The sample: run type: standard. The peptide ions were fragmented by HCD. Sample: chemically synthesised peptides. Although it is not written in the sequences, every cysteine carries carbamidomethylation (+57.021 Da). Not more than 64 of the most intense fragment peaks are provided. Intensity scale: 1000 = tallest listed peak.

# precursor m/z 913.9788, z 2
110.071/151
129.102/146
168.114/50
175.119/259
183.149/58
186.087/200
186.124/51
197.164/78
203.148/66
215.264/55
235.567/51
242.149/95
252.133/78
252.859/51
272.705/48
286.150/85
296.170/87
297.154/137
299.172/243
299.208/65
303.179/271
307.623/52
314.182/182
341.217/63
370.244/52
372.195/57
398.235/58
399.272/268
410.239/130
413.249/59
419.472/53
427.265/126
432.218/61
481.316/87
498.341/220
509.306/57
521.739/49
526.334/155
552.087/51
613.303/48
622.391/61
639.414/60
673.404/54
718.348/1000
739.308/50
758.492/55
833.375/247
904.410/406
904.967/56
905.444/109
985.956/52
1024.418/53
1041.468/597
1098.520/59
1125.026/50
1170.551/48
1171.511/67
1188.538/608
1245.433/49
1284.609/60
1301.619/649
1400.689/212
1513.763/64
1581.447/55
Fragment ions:
- 175.119: y1
- 303.179: y2
- 432.218: y3
- 718.348: y6
- 833.375: y7
- 904.410: y8
- 1041.468: y9
- 1188.538: y10
- 1301.619: y11
- 1400.689: y12
- 1513.763: y13
- 186.124: b2
- 314.182: b3
- 427.265: b4
- 526.334: b5
- 639.414: b6
- 286.150: y2-NH3
- 1171.511: y10-NH3
- 168.114: b2-H2O
- 296.170: b3-H2O
- 297.154: b3-NH3
- 410.239: b4-NH3
- 509.306: b5-NH3
- 622.391: b6-NH3
- 399.272: a4
- 498.341: a5
- 904.967: p-H2O 2+
- 186.087: internal GQ
- 242.149: internal QL
- 299.172: internal GQL
- 341.217: internal QLV
- 110.071: Imm-H
ID: KGQLVLFHADGQTEQR, high
Intensity explained: 78%
Bond coverage: 12 of 15
Residues whose order the peaks leave open: K1-G2, G11-T13